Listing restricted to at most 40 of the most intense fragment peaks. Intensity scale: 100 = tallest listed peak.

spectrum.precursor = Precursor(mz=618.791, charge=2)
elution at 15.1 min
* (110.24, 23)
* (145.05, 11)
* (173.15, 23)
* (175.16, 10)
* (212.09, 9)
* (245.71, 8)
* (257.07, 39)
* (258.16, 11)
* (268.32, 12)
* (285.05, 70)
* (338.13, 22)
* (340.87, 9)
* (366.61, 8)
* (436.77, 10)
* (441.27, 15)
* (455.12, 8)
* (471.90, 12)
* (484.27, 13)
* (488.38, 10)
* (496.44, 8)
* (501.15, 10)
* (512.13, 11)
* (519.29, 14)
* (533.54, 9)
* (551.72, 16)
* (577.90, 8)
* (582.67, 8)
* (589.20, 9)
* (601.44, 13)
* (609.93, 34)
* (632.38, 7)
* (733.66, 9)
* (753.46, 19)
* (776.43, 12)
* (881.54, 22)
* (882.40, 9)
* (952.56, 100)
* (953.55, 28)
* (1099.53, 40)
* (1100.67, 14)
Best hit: HFAQQEASYR (confidence 0.99)
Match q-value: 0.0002 | Order taken from the database: Q5-E6, A7-Y9
Peak identities:
* 175.16 = y1
* 257.07 = a2
* 285.05 = b2
* 338.13 = y2 or b3-H2O
* 441.27 = y7²⁺ or b8-H2O²⁺
* 484.27 = b4
* 496.44 = y4
* 609.93 = prec-H2O²⁺
* 753.46 = y6
* 881.54 = y7
* 952.56 = y8
* 953.55 = y8 iso1
* 1099.53 = y9
* 1100.67 = y9 iso1

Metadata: The sample comes from Methylorubrum extorquens PA1. Experimental condition: strain: PA1; material: bacterial cells. Proteolysis was carried out with trypsin. For these measurements the instrument was Orbitrap Fusion and fragmentation was done by HCD. Expect fragment mass errors of up to 0.5 m/z.